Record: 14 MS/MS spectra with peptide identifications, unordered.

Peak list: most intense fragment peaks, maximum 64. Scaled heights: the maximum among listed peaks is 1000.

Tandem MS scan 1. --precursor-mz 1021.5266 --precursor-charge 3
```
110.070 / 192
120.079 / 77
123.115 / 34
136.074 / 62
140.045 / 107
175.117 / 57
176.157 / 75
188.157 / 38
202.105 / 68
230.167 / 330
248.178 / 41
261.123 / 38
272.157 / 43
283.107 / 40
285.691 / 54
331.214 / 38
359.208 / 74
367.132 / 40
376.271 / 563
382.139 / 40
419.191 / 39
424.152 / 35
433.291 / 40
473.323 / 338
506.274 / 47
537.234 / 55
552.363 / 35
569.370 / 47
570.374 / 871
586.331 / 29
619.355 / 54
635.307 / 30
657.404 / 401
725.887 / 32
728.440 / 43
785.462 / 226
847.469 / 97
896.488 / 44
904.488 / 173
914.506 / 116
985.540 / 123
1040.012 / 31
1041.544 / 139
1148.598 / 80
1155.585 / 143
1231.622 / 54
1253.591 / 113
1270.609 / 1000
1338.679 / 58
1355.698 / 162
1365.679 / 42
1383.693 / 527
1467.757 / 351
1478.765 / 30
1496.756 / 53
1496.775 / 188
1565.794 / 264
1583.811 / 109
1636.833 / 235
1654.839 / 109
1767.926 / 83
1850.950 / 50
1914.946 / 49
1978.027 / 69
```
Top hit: (tmt)-EFLDLGHNDLISALM(ox)YAEGASPPK(tmt) (secure, 99%)
Matched peaks: 110.070: H immonium | 120.079: F immonium | 136.074: Y immonium | 230.167: whole tag | 261.123: int. LM(ox) | 272.157: int. ISA | 285.691: y3++ | 331.214: a1 | 359.208: b1 | 367.132: int. HND | 376.271: y1 | 382.139: int. M(ox)YA | 419.191: int. SALM(ox) | 424.152: int. GHND | 473.323: y2 | 506.274: b2 | 552.363: y3-H2O | 570.374: y3 | 619.355: b3 | 657.404: y4 | 728.440: y5 | 785.462: y6 | 847.469: b5 | 896.488: y7-H2O | 904.488: b6 | 914.506: y7 | 985.540: y8 | 1041.544: b7 | 1148.598: y9 | 1155.585: b8 | 1253.591: b9-NH3 | 1270.609: b9 | 1355.698: a10 | 1365.679: b10-H2O | 1383.693: b10 | 1478.765: b11-H2O | 1496.775: b11 | 1565.794: b12-H2O | 1583.811: b12 | 1636.833: b13-H2O | 1654.839: b13 | 1767.926: b14 | 1850.950: b15-CH4SO | 1914.946: b15

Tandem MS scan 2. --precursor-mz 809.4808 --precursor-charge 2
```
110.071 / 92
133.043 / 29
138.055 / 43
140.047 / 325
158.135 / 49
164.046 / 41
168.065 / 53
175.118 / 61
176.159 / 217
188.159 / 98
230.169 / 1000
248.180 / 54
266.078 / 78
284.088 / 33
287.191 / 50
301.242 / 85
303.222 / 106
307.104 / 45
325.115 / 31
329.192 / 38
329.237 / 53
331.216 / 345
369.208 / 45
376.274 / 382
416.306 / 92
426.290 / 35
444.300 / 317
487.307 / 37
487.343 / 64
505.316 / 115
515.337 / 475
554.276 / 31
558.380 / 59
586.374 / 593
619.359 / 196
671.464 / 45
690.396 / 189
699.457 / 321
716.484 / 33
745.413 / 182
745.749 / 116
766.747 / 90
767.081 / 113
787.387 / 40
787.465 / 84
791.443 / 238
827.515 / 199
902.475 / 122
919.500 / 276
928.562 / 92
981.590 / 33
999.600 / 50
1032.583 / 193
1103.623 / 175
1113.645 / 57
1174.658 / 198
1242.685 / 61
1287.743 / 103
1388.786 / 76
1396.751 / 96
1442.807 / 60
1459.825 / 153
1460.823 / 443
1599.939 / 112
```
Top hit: (tmt)-TLAAIQTANEK(tmt) (secure, 99%)
Matched peaks: 230.169: whole tag | 303.222: a1 | 331.216: b1 | 376.274: y1 | 416.306: a2 | 426.290: b2-H2O | 444.300: b2 | 487.307: y2-H2O | 487.343: a3 | 505.316: y2 | 515.337: b3 | 558.380: a4 | 586.374: b4 | 619.359: y3 | 671.464: a5 | 690.396: y4 | 699.457: b5 | 791.443: y5 | 827.515: b6 | 902.475: y6-NH3 | 919.500: y6 | 928.562: b7 | 981.590: b8-H2O | 999.600: b8 | 1032.583: y7 | 1103.623: y8 | 1113.645: b9 | 1174.658: y9 | 1242.685: b10 | 1287.743: y10

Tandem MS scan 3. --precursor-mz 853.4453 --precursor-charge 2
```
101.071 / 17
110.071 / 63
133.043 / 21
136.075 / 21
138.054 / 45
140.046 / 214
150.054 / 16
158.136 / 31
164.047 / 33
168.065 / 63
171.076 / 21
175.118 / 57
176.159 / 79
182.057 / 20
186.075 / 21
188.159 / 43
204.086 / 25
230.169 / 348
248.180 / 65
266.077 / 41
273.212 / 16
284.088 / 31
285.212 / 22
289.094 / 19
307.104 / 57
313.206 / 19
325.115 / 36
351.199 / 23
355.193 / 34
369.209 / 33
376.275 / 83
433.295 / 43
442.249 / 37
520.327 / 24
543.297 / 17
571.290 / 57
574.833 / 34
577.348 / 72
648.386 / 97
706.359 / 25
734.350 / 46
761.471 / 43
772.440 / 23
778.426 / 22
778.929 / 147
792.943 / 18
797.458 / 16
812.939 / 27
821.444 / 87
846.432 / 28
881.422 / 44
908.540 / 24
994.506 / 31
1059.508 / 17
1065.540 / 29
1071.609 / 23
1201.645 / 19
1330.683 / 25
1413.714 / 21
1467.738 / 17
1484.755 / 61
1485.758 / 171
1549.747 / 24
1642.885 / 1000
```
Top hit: (tmt)-M(ox)EEYFIAGSGK(tmt) (probable, 90%)
Matched peaks: 136.075: Y immonium | 230.169: whole tag | 376.275: y1 | 433.295: y2 | 442.249: b2-CH4SO | 520.327: y3 | 571.290: b3-CH4SO | 577.348: y4 | 648.386: y5 | 734.350: b4-CH4SO | 761.471: y6 | 821.444: precursor-CH4SO++ | 881.422: b5-CH4SO | 908.540: y7 | 994.506: b6-CH4SO | 1065.540: b7-CH4SO | 1071.609: y8

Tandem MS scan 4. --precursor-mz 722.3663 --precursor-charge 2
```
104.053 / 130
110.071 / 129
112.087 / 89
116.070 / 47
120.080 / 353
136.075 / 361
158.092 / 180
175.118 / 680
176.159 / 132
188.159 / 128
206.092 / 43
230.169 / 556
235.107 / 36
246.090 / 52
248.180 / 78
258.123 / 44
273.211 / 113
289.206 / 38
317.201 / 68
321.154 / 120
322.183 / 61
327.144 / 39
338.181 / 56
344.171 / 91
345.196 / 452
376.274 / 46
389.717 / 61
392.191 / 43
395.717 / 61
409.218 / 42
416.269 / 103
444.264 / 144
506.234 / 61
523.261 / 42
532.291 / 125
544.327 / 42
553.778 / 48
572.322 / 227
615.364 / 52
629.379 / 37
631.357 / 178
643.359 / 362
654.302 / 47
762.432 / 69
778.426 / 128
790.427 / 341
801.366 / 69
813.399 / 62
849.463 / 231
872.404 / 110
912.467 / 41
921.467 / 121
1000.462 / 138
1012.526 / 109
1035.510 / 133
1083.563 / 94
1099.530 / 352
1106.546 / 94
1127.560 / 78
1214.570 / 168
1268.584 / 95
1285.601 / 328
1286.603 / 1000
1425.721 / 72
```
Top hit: (tmt)-DVQAFMNAYR (secure, 99%)
Matched peaks: 104.053: M immonium | 112.087: R-NH3 immonium | 120.080: F immonium | 136.075: Y immonium | 158.092: y1-NH3 | 175.118: y1 | 230.169: whole tag | 235.107: int. AY | 246.090: int. MN | 317.201: a1 | 321.154: y2-NH3 | 338.181: y2 | 345.196: b1 | 392.191: y3-NH3 | 409.218: y3 | 416.269: a2 | 444.264: b2 | 506.234: y4-NH3 | 523.261: y4 | 544.327: a3 | 572.322: b3 | 615.364: a4 | 643.359: b4 | 654.302: y5 | 762.432: a5 | 790.427: b5 | 801.366: y6 | 872.404: y7 | 921.467: b6 | 1000.462: y8 | 1035.510: b7 | 1099.530: y9 | 1106.546: b8

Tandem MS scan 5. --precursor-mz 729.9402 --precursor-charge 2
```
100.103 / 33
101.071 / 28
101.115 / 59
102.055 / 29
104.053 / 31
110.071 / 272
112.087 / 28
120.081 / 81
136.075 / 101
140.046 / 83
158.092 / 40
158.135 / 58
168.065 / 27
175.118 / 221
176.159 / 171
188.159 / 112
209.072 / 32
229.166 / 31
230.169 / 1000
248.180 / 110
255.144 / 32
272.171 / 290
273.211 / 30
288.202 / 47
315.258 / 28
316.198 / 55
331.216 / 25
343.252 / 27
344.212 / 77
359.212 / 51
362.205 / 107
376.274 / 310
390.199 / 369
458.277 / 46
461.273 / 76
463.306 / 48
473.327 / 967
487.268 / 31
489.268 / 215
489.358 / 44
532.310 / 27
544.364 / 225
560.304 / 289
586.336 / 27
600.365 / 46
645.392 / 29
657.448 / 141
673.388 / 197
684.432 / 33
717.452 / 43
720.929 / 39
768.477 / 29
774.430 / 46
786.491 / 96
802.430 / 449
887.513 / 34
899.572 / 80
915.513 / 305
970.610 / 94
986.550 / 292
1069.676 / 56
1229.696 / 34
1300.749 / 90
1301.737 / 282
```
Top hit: (tmt)-C(cam)VALELAPK(tmt) (secure, 99%)
Matched peaks: 102.055: E immonium | 230.169: whole tag | 362.205: a1 | 376.274: y1 | 390.199: b1 | 461.273: a2 | 473.327: y2 | 489.268: b2 | 532.310: a3 | 544.364: y3 | 560.304: b3 | 645.392: a4 | 657.448: y4 | 673.388: b4 | 720.929: precursor-H2O++ | 768.477: y5-H2O | 786.491: y5 | 802.430: b5 | 887.513: a6 | 899.572: y6 | 915.513: b6 | 970.610: y7 | 986.550: b7 | 1069.676: y8

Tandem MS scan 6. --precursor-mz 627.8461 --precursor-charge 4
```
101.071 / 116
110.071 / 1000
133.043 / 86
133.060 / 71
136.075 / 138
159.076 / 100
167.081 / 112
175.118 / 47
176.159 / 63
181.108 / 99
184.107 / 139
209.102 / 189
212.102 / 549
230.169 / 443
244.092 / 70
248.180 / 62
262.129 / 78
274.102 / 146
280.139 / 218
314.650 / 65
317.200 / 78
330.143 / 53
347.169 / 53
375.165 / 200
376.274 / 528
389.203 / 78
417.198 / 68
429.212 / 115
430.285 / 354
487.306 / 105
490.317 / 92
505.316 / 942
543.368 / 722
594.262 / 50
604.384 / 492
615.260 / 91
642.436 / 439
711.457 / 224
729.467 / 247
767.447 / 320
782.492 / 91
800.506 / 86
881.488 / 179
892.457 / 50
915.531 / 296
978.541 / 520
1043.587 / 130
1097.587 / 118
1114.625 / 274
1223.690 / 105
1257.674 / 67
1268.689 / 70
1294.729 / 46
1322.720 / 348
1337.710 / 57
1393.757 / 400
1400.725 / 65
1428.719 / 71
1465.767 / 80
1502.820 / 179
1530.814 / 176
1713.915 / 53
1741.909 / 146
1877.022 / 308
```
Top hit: (tmt)-SLLVSADQAHAAHPNYVEK(tmt) (secure, 99%)
Matched peaks: 101.071: Q immonium | 110.071: H immonium | 136.075: Y immonium | 159.076: int. SA | 181.108: int. AH-CO | 184.107: int. PN-CO | 209.102: int. AH | 212.102: int. PN | 230.169: whole tag | 244.092: int. DQ | 274.102: int. SAD | 280.139: int. AHA | 317.200: b1 | 375.165: int. PNY | 376.274: y1 | 417.198: int. HAAH | 430.285: b2 | 487.306: y2-H2O | 505.316: y2 | 543.368: b3 | 604.384: y3 | 642.436: b4 | 711.457: b5-H2O | 729.467: b5 | 767.447: y4 | 782.492: b6-H2O | 800.506: b6 | 881.488: y5 | 915.531: b7 | 978.541: y6 | 1043.587: b8 | 1114.625: b9 | 1257.674: y9 | 1294.729: a11 | 1322.720: b11 | 1393.757: b12 | 1465.767: y11 | 1502.820: a13 | 1530.814: b13 | 1713.915: a15 | 1741.909: b15

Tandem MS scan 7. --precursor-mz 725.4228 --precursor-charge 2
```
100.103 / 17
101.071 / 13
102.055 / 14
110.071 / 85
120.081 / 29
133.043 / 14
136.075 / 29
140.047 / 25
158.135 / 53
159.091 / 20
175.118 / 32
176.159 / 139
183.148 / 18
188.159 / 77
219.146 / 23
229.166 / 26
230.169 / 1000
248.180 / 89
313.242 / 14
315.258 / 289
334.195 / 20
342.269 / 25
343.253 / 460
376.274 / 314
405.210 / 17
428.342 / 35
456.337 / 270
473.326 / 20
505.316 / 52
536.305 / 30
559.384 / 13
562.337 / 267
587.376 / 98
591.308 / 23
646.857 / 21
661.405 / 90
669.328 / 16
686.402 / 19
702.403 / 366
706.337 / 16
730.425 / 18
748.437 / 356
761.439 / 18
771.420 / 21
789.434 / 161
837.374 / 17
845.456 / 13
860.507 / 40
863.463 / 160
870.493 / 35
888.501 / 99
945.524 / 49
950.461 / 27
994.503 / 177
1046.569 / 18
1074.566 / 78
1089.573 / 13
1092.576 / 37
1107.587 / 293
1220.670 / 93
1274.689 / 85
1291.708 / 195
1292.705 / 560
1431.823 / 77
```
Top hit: (tmt)-ILMDSVGEK(tmt) (secure, 99%)
Matched peaks: 102.055: E immonium | 230.169: whole tag | 315.258: a1 | 343.253: b1 | 376.274: y1 | 428.342: a2 | 456.337: b2 | 505.316: y2 | 559.384: a3 | 562.337: y3 | 587.376: b3 | 661.405: y4 | 702.403: b4 | 730.425: y5-H2O | 748.437: y5 | 761.439: a5 | 771.420: b5-H2O | 789.434: b5 | 845.456: y6-H2O | 860.507: a6 | 863.463: y6 | 870.493: b6-H2O | 888.501: b6 | 945.524: b7 | 994.503: y7 | 1046.569: a8 | 1074.566: b8 | 1089.573: y8-H2O | 1107.587: y8

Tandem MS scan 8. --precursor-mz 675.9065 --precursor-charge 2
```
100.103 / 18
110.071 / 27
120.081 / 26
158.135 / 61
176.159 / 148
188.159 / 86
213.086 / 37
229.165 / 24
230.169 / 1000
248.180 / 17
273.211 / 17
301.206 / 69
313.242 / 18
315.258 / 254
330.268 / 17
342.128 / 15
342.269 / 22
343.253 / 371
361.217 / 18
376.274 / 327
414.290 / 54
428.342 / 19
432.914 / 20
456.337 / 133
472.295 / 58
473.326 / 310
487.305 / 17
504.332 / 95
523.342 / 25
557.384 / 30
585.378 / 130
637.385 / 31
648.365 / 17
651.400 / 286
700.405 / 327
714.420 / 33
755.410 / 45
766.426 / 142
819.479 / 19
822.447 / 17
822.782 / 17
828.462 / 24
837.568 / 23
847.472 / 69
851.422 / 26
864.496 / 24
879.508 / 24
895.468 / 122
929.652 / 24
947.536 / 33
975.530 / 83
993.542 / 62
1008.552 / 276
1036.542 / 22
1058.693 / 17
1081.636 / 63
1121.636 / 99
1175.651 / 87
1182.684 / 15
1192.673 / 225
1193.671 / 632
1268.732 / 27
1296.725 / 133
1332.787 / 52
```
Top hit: (tmt)-LELENFK(tmt) (secure, 99%)
Matched peaks: 120.081: F immonium | 230.169: whole tag | 315.258: a1 | 343.253: b1 | 376.274: y1 | 472.295: b2 | 523.342: y2 | 557.384: a3 | 585.378: b3 | 637.385: y3 | 714.420: b4 | 766.426: y4 | 828.462: b5 | 879.508: y5 | 947.536: a6 | 975.530: b6 | 1008.552: y6

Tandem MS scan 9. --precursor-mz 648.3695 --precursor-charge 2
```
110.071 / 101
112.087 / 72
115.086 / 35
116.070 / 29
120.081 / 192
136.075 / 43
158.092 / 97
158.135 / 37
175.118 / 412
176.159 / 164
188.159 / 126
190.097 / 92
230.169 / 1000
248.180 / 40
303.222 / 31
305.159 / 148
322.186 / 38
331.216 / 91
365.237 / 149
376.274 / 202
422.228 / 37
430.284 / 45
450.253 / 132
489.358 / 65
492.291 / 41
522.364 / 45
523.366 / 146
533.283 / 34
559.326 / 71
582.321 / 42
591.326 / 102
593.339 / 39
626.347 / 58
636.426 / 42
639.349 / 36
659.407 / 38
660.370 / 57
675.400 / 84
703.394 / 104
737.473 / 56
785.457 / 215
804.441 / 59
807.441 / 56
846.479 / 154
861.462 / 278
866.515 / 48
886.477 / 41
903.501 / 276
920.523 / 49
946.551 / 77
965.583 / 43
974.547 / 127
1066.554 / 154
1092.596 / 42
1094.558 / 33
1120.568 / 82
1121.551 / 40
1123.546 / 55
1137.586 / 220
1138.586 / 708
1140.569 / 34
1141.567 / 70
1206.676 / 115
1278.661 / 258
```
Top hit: (tmt)-YGPGVTGIFR (secure, 99%)
Matched peaks: 112.087: R-NH3 immonium | 120.081: F immonium | 136.075: Y immonium | 158.092: y1-NH3 | 175.118: y1 | 230.169: whole tag | 305.159: y2-NH3 | 322.186: y2 | 365.237: a1 | 450.253: b2 | 492.291: y4 | 593.339: y5 | 675.400: a5 | 703.394: b5 | 804.441: b6 | 846.479: y8 | 861.462: b7 | 886.477: y9-NH3 | 903.501: y9 | 946.551: a8 | 974.547: b8

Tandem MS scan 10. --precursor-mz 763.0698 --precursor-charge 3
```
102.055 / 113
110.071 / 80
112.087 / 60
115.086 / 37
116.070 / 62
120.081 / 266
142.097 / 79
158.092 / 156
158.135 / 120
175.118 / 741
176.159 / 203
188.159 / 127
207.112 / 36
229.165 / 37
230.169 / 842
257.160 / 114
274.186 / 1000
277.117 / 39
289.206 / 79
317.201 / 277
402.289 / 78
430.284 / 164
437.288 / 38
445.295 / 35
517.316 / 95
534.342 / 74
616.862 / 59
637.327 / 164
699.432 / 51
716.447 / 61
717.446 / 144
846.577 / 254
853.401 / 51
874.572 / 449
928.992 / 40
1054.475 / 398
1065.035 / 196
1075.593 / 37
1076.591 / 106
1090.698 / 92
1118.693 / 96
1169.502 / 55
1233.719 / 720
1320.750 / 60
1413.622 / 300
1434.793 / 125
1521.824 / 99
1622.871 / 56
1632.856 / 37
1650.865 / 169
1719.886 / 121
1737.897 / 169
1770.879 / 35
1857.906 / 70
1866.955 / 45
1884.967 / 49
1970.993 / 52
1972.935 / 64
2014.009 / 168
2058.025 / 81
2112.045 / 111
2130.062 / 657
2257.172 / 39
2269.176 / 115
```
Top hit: (tmt)-SISK(tmt)PFDSNSESFEVR (secure, 99%)
Matched peaks: 102.055: E immonium | 112.087: R-NH3 immonium | 120.081: F immonium | 158.092: y1-NH3 | 175.118: y1 | 230.169: whole tag | 257.160: y2-NH3 | 274.186: y2 | 277.117: int. FE | 289.206: a1 | 317.201: b1 | 402.289: a2 | 430.284: b2 | 445.295: int. SK(tmt) | 517.316: b3 | 637.327: y5 | 846.577: a4 | 853.401: y7 | 874.572: b4 | 1054.475: y9 | 1090.698: a6 | 1118.693: b6 | 1169.502: y10 | 1233.719: b7 | 1320.750: b8 | 1413.622: y12 | 1434.793: b9 | 1521.824: b10 | 1622.871: a11 | 1632.856: b11-H2O | 1650.865: b11 | 1719.886: b12-H2O | 1737.897: b12 | 1770.879: y13 | 1857.906: y14 | 1866.955: b13-H2O | 1884.967: b13 | 1970.993: y15 | 2014.009: b14

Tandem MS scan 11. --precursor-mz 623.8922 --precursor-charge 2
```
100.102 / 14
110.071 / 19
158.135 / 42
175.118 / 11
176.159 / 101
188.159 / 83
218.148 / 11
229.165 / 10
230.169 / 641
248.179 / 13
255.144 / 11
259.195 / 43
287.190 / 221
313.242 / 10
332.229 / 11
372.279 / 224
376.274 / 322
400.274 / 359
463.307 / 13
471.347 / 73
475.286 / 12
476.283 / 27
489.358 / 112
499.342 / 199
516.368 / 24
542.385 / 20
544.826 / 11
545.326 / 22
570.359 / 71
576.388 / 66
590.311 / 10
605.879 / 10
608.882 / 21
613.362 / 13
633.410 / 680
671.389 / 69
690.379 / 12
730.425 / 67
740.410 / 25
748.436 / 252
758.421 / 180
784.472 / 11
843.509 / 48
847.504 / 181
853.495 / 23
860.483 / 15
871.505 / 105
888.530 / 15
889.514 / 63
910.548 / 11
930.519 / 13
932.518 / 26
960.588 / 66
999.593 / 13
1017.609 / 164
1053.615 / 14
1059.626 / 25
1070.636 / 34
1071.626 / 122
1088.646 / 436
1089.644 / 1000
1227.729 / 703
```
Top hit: (tmt)-GLVDGSLK(tmt) (secure, 99%)
Matched peaks: 230.169: whole tag | 259.195: a1 | 287.190: b1 | 372.279: a2 | 376.274: y1 | 400.274: b2 | 471.347: a3 | 489.358: y2 | 499.342: b3 | 576.388: y3 | 633.410: y4 | 671.389: b5 | 730.425: y5-H2O | 740.410: b6-H2O | 748.436: y5 | 758.421: b6 | 843.509: a7 | 847.504: y6 | 853.495: b7-H2O | 871.505: b7 | 960.588: y7

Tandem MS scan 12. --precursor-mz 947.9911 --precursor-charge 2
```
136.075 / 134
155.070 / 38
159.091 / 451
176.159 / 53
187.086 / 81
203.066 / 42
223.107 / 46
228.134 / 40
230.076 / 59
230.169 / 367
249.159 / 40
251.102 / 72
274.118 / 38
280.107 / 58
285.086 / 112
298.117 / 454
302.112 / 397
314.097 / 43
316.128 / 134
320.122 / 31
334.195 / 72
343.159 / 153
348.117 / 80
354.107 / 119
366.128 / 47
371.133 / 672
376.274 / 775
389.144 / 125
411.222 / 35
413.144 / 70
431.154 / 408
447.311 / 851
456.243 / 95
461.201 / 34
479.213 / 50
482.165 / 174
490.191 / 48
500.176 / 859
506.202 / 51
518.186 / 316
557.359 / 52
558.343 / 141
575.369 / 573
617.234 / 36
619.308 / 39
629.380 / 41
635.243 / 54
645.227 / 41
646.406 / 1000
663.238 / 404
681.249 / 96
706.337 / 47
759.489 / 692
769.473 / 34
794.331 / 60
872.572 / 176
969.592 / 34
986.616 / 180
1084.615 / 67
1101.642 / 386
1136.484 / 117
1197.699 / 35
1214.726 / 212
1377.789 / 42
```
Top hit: (ac)-SWDSYIDNLLAQAK(tmt) (secure, 99%)
Matched peaks: 136.075: Y immonium | 159.091: W immonium | 203.066: int. DS | 223.107: int. SY-CO | 228.134: int. NL | 230.076: int. DN | 230.169: whole tag | 251.102: int. SY | 274.118: int. WD-CO | 298.117: b2-H2O | 302.112: int. WD | 316.128: b2 | 343.159: int. IDN | 348.117: int. DSY-H2O | 366.128: int. DSY | 371.133: int. WDS-H2O | 376.274: y1 | 389.144: int. WDS | 413.144: b3-H2O | 431.154: b3 | 447.311: y2 | 456.243: int. IDNL | 479.213: int. DSYI | 490.191: a4 | 500.176: b4-H2O | 518.186: b4 | 557.359: y3-H2O | 558.343: y3-NH3 | 575.369: y3 | 629.380: y4-NH3 | 646.406: y4 | 663.238: b5-H2O | 681.249: b5 | 759.489: y5 | 794.331: b6 | 872.572: y6 | 969.592: y7-NH3 | 986.616: y7 | 1084.615: y8-NH3 | 1101.642: y8 | 1136.484: b9 | 1197.699: y9-NH3 | 1214.726: y9 | 1377.789: y10

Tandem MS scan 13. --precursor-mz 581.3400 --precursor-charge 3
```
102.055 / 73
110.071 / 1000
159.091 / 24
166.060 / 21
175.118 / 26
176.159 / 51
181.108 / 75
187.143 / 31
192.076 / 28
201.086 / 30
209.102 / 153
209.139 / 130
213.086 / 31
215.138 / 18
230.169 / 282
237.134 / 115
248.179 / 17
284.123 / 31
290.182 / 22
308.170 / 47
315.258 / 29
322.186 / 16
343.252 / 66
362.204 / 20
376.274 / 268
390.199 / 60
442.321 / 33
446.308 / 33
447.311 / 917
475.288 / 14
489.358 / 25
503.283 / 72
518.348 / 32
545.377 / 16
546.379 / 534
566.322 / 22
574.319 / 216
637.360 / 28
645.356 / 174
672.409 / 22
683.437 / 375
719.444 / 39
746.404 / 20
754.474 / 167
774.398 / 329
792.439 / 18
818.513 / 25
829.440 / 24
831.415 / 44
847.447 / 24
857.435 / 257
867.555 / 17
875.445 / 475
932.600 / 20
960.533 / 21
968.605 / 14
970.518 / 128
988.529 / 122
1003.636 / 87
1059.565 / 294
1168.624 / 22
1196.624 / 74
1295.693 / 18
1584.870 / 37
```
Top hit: (tmt)-C(cam)LAAETIAHVAK(tmt) (secure, 99%)
Matched peaks: 102.055: E immonium | 110.071: H immonium | 181.108: int. AH-CO | 187.143: int. TI-CO | 201.086: int. AE | 209.102: int. AH | 209.139: int. HV-CO | 215.138: int. TI | 230.169: whole tag | 237.134: int. HV | 308.170: int. AHV | 322.186: int. IAH | 362.204: a1 | 376.274: y1 | 390.199: b1 | 447.311: y2 | 475.288: a2 | 503.283: b2 | 546.379: y3 | 574.319: b3 | 645.356: b4 | 683.437: y4 | 746.404: a5 | 754.474: y5 | 774.398: b5 | 847.447: a6 | 857.435: b6-H2O | 867.555: y6 | 875.445: b6 | 960.533: a7 | 968.605: y7 | 970.518: b7-H2O | 988.529: b7 | 1059.565: b8 | 1168.624: a9 | 1196.624: b9 | 1295.693: b10

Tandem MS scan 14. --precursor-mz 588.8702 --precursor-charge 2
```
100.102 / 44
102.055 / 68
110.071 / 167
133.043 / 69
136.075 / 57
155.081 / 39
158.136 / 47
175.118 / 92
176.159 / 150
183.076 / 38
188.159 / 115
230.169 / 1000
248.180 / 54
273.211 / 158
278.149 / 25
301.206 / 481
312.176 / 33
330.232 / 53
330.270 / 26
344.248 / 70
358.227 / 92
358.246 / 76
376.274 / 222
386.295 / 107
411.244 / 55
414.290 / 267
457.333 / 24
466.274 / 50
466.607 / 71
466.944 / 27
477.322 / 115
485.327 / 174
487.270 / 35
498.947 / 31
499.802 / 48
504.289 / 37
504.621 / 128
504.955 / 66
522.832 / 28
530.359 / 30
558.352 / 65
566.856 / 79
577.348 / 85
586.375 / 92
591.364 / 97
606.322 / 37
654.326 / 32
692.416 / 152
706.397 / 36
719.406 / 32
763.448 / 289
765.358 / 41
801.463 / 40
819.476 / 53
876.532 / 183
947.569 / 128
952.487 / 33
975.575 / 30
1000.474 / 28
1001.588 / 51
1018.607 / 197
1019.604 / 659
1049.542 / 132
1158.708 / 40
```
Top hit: (tmt)-AIATNTK(tmt) (secure, 99%)
Matched peaks: 230.169: whole tag | 273.211: a1 | 301.206: b1 | 376.274: y1 | 386.295: a2 | 414.290: b2 | 457.333: a3 | 477.322: y2 | 485.327: b3 | 586.375: b4 | 591.364: y3 | 692.416: y4 | 763.448: y5 | 801.463: b6 | 876.532: y6

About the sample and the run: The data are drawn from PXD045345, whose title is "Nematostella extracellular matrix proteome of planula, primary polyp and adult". The material is from Nematostella vectensis. Proteolysis was carried out with trypsin. Source instrument: Q Exactive.